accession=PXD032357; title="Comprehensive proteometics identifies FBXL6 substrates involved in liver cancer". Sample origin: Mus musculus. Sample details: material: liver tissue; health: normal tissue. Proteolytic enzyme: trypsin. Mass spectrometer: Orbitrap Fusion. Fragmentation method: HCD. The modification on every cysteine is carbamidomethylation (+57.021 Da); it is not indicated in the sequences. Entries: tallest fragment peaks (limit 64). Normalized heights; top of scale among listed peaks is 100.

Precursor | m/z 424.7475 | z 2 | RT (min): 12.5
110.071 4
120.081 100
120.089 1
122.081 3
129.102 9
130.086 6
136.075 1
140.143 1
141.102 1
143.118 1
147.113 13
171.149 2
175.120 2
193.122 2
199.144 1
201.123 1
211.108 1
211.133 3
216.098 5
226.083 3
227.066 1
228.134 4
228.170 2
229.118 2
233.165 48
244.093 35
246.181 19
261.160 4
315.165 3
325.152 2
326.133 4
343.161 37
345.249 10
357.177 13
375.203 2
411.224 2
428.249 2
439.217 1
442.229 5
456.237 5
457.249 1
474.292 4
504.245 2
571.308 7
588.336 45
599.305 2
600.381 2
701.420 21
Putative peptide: FINEVVK [very strong, 99%]
Molecular formula: C40H65N9O11 | Mass error: +0.1 ppm | Intensity explained: 90% | Source protein: 4-trimethylaminobutyraldehyde dehydrogenase (Aldh9a1, Q9JLJ2) | Taxon: Mus musculus | Order not fixed by the main ion series: none
Ion assignments:
ion	m/z
y1	147.113
y2	246.181
y3	345.249
y4	474.292
y5	588.336
y6	701.420
b2	261.160
b3	375.203
b4	504.245
y1-H2O	129.102
y1-NH3	130.086
y2-H2O	228.170
y5-NH3	571.308
a2	233.165
VV-CO internal	171.149
VV internal	199.144
EV-CO internal	201.123
EV-H2O internal	211.108
NE-CO internal	216.098
NE-H2O internal	226.083
IN internal	228.134
EV internal	229.118
NE internal	244.093
NEV-H2O internal	325.152
NEV internal	343.161
INE internal	357.177
NEVV internal	442.229
immonium F	120.081